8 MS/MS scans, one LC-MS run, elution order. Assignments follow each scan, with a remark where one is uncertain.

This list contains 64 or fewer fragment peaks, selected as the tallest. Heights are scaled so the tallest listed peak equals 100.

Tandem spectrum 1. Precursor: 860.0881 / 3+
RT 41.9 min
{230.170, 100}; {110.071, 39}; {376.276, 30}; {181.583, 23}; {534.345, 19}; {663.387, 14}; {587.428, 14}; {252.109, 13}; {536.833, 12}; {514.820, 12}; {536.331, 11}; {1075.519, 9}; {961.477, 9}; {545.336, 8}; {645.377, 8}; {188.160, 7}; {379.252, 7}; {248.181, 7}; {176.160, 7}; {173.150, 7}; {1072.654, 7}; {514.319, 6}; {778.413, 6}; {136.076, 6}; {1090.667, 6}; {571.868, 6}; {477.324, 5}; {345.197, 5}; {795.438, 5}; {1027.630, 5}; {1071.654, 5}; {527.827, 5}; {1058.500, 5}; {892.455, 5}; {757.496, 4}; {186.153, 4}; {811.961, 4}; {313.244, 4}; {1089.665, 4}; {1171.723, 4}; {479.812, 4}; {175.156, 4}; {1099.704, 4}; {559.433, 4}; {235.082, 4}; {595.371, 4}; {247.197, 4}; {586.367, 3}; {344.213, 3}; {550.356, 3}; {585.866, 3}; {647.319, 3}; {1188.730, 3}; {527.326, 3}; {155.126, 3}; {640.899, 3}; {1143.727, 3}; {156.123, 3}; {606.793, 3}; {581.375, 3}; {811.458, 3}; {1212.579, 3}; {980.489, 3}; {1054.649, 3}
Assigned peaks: 376.28 [y1 +K[TMT6plex]], 477.32 [y2 +T], 534.35 [y3 +G], 663.39 [y4 +E], 778.41 [y5 +D], 892.46 [y6 +N], 587.43 [b1 +[TMT6plex]-K[TMT6plex]], 645.38 [y4-18], 961.48 [y7-98], 1075.52 [y8-98], 1212.58 [y9-98], 606.79 [y9-98^2], 757.50 [b3-98], 379.25 [b3-98^2], 1071.65 [b6-98], 536.33 [b6-98^2], 585.87 [b7-98^2], 559.43 [a1], 110.07 [imm(H)], 230.17 [tag ion], 536.83 [b6-98^2 isotope], 586.37 [b7-98^2 isotope], 1072.65 [b6-98 isotope]
Possible peptides:
* [TMT6plex]-K[TMT6plex]TS[Phospho]VTNVHNS[Phospho]NDEGTK[TMT6plex]: 0.75
* [TMT6plex]-K[TMT6plex]T[Phospho]SVTNVHNS[Phospho]NDEGTK[TMT6plex]: 0.20
Localization is not certain.
Protein match: Polyadenylate-binding protein-interacting protein 1, putative (PF3D7_1107300, Q8IIS9)

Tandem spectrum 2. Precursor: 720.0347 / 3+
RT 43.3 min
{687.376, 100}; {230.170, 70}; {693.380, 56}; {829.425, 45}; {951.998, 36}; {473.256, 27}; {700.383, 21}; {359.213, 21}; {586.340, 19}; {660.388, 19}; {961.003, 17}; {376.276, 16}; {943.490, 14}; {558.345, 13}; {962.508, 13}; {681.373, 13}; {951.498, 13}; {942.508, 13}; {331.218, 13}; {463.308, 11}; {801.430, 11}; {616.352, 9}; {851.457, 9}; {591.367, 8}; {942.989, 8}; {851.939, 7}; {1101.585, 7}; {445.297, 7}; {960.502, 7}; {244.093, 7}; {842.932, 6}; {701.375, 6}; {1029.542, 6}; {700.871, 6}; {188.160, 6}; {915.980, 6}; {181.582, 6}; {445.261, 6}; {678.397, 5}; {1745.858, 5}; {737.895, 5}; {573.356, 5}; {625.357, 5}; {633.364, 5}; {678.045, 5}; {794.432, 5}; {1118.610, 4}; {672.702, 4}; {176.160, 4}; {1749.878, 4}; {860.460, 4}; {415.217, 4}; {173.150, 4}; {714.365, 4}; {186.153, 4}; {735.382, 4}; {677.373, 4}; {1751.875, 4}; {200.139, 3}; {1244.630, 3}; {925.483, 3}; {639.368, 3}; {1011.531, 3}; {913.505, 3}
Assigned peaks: 376.28 [y1 +K[TMT6plex]], 463.31 [y2 +S], 591.37 [y3 +Q], 359.21 [b1 +[TMT6plex]-E], 473.26 [b2 +N], 586.34 [b3 +I], 700.38 [b4 +N], 829.43 [b5 +E], 942.51 [b6 +I], 1029.54 [b7 +S], 1244.63 [b9 +TN], 700.87 [b10^2 +R], 445.30 [y2-18], 573.36 [y3-18], 660.39 [y4-98], 1118.61 [y8-98], 616.35 [y9-98^2], 737.90 [y11-98^2], 794.43 [y12-98^2], 851.46 [y13-98^2], 925.48 [b6-17], 1011.53 [b7-18], 735.38 [b11-98^2], 842.93 [b13-98^2], 331.22 [a1], 445.26 [a2], 558.35 [a3], 801.43 [a5], 687.38 [precursor-98^3], 714.37 [precursor-17^3], 244.09 [internal NE], 230.17 [tag ion], 701.38 [b10^2 isotope]
Possible peptides:
* [TMT6plex]-ENINEISTNRS[Phospho]QSK[TMT6plex]: 0.90
* [TMT6plex]-ENINEIST[Phospho]NRSQSK[TMT6plex]: 0.05
Localization is not certain.
Chemical formula: C80[13C]8H151N24[15N]2O34P; Theoretical neutral mass: 2157.0833 Da; Mass error: -0.5 ppm; Protein match: FHA domain-containing protein, putative (PF3D7_1307800, Q8IEN7)

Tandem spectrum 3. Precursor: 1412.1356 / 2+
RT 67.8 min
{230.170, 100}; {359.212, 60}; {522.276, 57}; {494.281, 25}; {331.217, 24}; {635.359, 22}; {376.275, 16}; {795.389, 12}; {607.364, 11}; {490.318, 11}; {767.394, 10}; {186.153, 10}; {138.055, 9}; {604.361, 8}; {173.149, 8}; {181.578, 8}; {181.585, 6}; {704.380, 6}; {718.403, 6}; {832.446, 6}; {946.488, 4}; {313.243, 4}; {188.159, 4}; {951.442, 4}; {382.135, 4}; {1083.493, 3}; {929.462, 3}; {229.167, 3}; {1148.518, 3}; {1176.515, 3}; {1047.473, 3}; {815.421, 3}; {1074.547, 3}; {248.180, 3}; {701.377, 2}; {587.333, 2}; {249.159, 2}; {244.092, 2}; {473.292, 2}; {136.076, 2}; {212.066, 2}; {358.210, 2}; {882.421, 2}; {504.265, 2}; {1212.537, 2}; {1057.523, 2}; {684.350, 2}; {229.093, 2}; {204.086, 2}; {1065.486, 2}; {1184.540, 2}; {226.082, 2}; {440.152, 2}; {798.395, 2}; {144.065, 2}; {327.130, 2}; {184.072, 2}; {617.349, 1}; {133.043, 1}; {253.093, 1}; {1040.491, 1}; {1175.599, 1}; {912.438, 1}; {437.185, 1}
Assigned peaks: 376.28 [y1 +K[TMT6plex]], 490.32 [y2 +N], 604.36 [y3 +N], 718.40 [y4 +N], 832.45 [y5 +N], 946.49 [y6 +N], 1074.55 [y7 +Q], 359.21 [b1 +[TMT6plex]-E], 522.28 [b2 +Y], 635.36 [b3 +I], 795.39 [b4 +C[Carbamidomethyl]], 882.42 [b5 +S], 1083.49 [b7 +SN], 1212.54 [b8 +E], 473.29 [y2-17], 587.33 [y3-17], 701.38 [y4-17], 815.42 [y5-17], 929.46 [y6-17], 1057.52 [y7-17], 504.27 [b2-18], 617.35 [b3-18], 951.44 [b6-18], 1065.49 [b7-18], 331.22 [a1], 494.28 [a2], 607.36 [a3], 767.39 [a4], 1184.54 [a8], 226.08 [internal NE-18], 229.09 [internal NN], 244.09 [internal NE], 437.19 [internal YIC[Carbamidomethyl]], 133.04 [imm(C(cam))], 136.08 [imm(Y)], 230.17 [tag ion]
Possible peptides:
* [TMT6plex]-EYIC[Carbamidomethyl]SSNELNET[Phospho]QNNNNNK[TMT6plex]: 0.80
* [TMT6plex]-EYIC[Carbamidomethyl]SS[Phospho]NELNETQNNNNNK[TMT6plex]: 0.20
Localization is not certain.
Protein match: Mini-chromosome maintenance complex-binding protein, putative (PF3D7_1412100, Q8ILX3)

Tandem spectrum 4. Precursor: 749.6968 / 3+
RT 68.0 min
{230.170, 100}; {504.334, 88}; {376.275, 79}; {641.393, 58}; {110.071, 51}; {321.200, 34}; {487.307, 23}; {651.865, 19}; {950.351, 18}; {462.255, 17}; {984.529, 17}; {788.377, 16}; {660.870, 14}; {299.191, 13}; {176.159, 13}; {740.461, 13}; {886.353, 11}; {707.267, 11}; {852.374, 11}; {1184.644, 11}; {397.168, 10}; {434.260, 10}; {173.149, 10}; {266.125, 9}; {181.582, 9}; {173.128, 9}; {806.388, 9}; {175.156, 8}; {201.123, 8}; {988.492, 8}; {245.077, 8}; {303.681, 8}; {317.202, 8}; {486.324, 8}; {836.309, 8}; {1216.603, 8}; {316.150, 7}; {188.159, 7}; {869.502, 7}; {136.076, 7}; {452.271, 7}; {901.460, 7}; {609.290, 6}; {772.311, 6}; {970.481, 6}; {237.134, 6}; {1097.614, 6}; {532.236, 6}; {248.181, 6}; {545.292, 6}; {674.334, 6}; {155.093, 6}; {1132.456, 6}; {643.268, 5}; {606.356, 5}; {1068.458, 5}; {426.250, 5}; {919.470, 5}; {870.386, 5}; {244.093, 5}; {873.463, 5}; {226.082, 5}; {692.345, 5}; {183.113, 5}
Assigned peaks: 376.28 [y1 +K[TMT6plex]], 504.33 [y2 +Q], 641.39 [y3 +H], 321.20 [y3^2], 740.46 [y4 +V], 869.50 [y5 +E], 984.53 [y6 +D], 1097.61 [y7 +I], 1184.64 [y8 +S], 397.17 [b1 +[TMT6plex]-S[Phospho]], 707.27 [b3 +YM[Oxidation]], 836.31 [b4 +E], 950.35 [b5 +N], 486.32 [y2-18], 487.31 [y2-17], 426.25 [y5-18^2], 462.26 [b2-98], 609.29 [b3-98], 643.27 [b3-64], 772.31 [b4-64], 852.37 [b5-98], 886.35 [b5-64], 1132.46 [b7-18], 532.24 [a2], 173.13 [internal IS-28], 183.11 [internal IS-18], 201.12 [internal IS], 226.08 [internal EN-18], 237.13 [internal VH], 244.09 [internal EN], 245.08 [internal DE], 266.13 [internal HQ], 316.15 [internal SID], 110.07 [imm(H)], 136.08 [imm(Y)], 230.17 [tag ion]
Possible peptides:
* [TMT6plex]-S[Phospho]YM[Oxidation]ENISIDEVHQK[TMT6plex]: 0.99
Chemical formula: C88[13C]8H154N21[15N]2O34PS; Theoretical neutral mass: 2246.0696 Da; Mass error: -0.5 ppm; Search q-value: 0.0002; Protein match: Uncharacterized protein (PF3D7_0704300, A0A143ZVW7)

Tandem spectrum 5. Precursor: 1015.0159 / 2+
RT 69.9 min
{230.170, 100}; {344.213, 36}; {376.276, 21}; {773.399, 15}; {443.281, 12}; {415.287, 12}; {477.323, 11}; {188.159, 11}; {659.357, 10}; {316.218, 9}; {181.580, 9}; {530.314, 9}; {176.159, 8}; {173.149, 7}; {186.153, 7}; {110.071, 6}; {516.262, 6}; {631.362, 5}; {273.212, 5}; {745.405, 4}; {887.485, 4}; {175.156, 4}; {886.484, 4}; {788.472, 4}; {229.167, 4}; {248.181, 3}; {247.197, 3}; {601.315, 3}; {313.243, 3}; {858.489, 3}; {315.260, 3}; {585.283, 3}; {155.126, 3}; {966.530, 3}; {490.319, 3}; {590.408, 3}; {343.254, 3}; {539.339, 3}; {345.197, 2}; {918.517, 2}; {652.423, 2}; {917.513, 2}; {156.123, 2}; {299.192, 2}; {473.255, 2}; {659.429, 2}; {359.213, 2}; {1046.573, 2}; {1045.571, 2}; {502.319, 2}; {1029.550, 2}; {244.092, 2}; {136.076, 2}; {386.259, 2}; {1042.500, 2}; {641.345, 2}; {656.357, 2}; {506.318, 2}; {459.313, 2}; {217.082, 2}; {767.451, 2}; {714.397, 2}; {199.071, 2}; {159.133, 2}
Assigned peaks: 376.28 [y1 +K[TMT6plex]], 477.32 [y2 +T], 590.41 [y3 +I], 344.21 [b1 +[TMT6plex]-N], 443.28 [b2 +V], 530.31 [b3 +S], 659.36 [b4 +E], 773.40 [b5 +N], 886.48 [b6 +I], 459.31 [y2-18], 659.43 [y4-98], 788.47 [y5-98], 917.51 [y6-98], 1045.57 [y7-98], 641.35 [b4-18], 316.22 [a1], 415.29 [a2], 502.32 [a3], 631.36 [a4], 745.41 [a5], 858.49 [a6], 230.17 [tag ion], 887.49 [b6 isotope], 918.52 [y6-98 isotope], 1046.57 [y7-98 isotope]
Possible peptides:
* [TMT6plex]-NVSENIQEES[Phospho]ITK[TMT6plex]: 0.99
Chemical formula: C77[13C]8H144N19[15N]2O33P; Theoretical neutral mass: 2028.0182 Da; Mass error: -0.5 ppm; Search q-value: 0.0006; Protein match: Uncharacterized protein (PF3D7_1366300, A0A5K1K933)

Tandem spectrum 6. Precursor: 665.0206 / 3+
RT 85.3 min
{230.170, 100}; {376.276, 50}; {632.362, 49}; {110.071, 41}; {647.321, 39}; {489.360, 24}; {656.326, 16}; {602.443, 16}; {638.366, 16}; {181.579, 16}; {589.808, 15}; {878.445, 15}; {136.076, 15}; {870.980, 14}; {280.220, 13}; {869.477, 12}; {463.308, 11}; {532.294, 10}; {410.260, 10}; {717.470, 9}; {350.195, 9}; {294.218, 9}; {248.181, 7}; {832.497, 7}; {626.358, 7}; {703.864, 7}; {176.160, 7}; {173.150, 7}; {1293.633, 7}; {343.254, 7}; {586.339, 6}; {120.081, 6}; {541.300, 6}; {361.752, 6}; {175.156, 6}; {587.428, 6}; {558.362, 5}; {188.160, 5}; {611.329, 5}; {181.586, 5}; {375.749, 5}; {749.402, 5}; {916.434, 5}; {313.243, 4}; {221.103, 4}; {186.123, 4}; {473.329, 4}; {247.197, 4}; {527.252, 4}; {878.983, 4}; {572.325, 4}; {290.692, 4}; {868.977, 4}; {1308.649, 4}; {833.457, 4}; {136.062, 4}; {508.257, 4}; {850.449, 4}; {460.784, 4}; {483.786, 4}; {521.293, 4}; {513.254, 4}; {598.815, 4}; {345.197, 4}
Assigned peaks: 376.28 [y1 +K[TMT6plex]], 489.36 [y2 +I], 602.44 [y3 +I], 717.47 [y4 +D], 832.50 [y5 +D], 587.43 [b1 +[TMT6plex]-K[TMT6plex]], 294.22 [b1^2], 375.75 [b2^2 +Y], 1308.65 [y9-98], 410.26 [b3-98^2], 532.29 [b5-98^2], 589.81 [b6-98^2], 1293.63 [b7-98], 647.32 [b7-98^2], 703.86 [b8-98^2], 632.36 [precursor-98^3], 136.08 [imm(Y)], 230.17 [tag ion]
Possible peptides:
* [TMT6plex]-K[TMT6plex]YS[Phospho]EDDDIIK[TMT6plex]: 0.99
Chemical formula: C77[13C]12H145N15[15N]3O30P; Theoretical neutral mass: 1992.0425 Da; Mass error: -1.3 ppm; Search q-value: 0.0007; Protein match: Transcription elongation factor SPT6, putative (PF3D7_1406200, Q8IM32)

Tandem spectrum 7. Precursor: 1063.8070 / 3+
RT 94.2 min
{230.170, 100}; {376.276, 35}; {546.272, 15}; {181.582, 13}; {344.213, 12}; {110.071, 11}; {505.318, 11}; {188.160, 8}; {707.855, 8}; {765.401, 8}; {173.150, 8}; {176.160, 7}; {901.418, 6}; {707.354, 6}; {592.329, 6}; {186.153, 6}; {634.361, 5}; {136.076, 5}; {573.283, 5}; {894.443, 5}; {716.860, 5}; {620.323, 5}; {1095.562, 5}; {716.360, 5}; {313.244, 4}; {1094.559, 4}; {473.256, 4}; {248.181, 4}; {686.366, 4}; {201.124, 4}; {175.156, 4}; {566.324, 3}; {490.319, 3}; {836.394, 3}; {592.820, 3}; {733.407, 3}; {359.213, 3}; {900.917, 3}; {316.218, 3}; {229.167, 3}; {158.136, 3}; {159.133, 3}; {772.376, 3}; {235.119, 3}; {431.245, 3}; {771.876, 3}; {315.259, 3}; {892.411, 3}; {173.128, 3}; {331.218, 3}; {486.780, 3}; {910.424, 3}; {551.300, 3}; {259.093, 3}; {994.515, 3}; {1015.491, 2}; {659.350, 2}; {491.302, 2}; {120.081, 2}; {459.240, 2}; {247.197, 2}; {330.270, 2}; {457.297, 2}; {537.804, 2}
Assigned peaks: 376.28 [y1 +K[TMT6plex]], 505.32 [y2 +E], 634.36 [y3 +E], 765.40 [y4 +M], 894.44 [y5 +E], 344.21 [b1 +[TMT6plex]-N], 431.25 [b2 +S], 546.27 [b3 +D], 486.78 [b5-98^2], 551.30 [b6-98^2], 716.36 [b9-98^2], 316.22 [a1], 230.17 [tag ion], 716.86 [b9-98^2 isotope]
Possible peptides:
* [TMT6plex]-NSDK[TMT6plex]S[Phospho]ETNDEEEVT[Phospho]VEMEEK[TMT6plex]: 0.50
* [TMT6plex]-NSDK[TMT6plex]S[Phospho]ET[Phospho]NDEEEVTVEMEEK[TMT6plex]: 0.50
Localization is not certain.
Protein match: Uncharacterized protein (PF3D7_0822900, Q8IB63)

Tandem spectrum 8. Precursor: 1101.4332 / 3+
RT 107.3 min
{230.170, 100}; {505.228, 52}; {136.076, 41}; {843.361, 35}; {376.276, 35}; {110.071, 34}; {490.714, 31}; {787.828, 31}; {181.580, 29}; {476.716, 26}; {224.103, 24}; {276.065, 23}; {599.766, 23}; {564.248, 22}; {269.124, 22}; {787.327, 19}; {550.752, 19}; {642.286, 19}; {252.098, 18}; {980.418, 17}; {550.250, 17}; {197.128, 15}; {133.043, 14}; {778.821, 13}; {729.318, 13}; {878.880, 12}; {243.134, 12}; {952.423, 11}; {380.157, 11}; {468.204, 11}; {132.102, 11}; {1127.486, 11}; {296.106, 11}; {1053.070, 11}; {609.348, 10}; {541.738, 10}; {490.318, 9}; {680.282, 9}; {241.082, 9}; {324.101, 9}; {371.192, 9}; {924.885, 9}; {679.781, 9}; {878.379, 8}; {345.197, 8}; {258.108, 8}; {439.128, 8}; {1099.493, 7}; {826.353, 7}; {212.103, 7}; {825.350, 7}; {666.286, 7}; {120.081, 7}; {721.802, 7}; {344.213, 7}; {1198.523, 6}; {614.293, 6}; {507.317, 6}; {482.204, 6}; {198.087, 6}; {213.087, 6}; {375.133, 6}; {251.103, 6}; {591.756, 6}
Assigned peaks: 132.10 [y1 +I], 505.23 [b2 +[TMT6plex]-C[Carbamidomethyl]D], 642.29 [b3 +H], 729.32 [b4 +S], 843.36 [b5 +N], 980.42 [b6 +H], 490.71 [b6^2], 1127.49 [b7 +F], 564.25 [b7^2], 1198.52 [b8 +A], 599.77 [b8^2], 679.78 [b9^2 +C[Carbamidomethyl]], 787.33 [b11^2 +TN], 243.13 [y2-18], 371.19 [y3-18], 825.35 [b5-18], 482.20 [b6-17^2], 614.29 [a3], 952.42 [a6], 1099.49 [a7], 258.11 [internal QE], 276.07 [internal C[Carbamidomethyl]D], 296.11 [internal C[Carbamidomethyl]Y-28], 324.10 [internal C[Carbamidomethyl]Y], 375.13 [internal VC[Carbamidomethyl]D], 439.13 [internal C[Carbamidomethyl]DY], 110.07 [imm(H)], 120.08 [imm(F)], 133.04 [imm(C(cam))], 136.08 [imm(Y)], 230.17 [tag ion], 680.28 [b9^2 isotope], 787.83 [b11^2 isotope], 826.35 [b5-18 isotope]
Possible peptides:
* [TMT6plex]-C[Carbamidomethyl]DHSNHFAC[Carbamidomethyl]TNLC[Carbamidomethyl]YVC[Carbamidomethyl]DYES[Phospho]AQEI: 0.65
* [TMT6plex]-C[Carbamidomethyl]DHSNHFAC[Carbamidomethyl]TNLC[Carbamidomethyl]Y[Phospho]VC[Carbamidomethyl]DYESAQEI: 0.10
* [TMT6plex]-C[Carbamidomethyl]DHSNHFAC[Carbamidomethyl]TNLC[Carbamidomethyl]YVC[Carbamidomethyl]DY[Phospho]ESAQEI: 0.10
Localization is not certain.
Protein match: Uncharacterized membrane protein (PF07_0086, Q8IBP1)

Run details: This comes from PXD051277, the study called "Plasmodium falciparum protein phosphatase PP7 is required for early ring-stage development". The origin of the sample is Plasmodium falciparum 3D7. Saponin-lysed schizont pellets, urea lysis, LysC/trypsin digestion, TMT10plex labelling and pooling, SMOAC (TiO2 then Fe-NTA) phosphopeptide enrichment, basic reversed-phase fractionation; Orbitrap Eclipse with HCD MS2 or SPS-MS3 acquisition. Recorded for this sample: strain: 3D7 DiCre PP7-HA:loxP; material: schizonts (saponin-lysed parasite pellet); medium: RPMI 1640 with Albumax II in human erythrocytes; extract: SMOAC phosphopeptide enrichment, basic reversed-phase fractionation; tmt channels: vehicle (DMSO) vs rapamycin-induced PP7 disruption, 5 each; fraction: fraction 4. Proteins were subjected to digestion with trypsin. Spectra were recorded on Orbitrap Eclipse using HCD fragmentation.